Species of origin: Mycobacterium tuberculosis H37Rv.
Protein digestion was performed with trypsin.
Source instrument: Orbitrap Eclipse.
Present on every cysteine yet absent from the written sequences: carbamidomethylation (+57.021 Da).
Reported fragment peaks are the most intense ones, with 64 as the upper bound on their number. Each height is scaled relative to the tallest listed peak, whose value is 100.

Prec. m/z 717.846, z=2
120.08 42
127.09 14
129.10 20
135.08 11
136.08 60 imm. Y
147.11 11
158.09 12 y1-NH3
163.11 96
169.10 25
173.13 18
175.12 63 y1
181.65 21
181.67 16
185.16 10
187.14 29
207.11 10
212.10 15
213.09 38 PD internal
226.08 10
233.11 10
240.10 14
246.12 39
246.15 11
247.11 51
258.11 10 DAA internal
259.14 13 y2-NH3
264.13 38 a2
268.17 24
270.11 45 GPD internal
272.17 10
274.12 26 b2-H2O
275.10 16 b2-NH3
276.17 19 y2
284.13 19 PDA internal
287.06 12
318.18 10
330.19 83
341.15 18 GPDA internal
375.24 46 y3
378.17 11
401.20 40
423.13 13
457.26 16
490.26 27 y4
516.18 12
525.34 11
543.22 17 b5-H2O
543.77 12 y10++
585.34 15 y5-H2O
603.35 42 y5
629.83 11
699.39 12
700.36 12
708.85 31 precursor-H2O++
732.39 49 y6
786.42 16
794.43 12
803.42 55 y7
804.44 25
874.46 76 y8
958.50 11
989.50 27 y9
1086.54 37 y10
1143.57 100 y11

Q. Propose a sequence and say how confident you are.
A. QYGPDAAELDVTR
Match confidence: high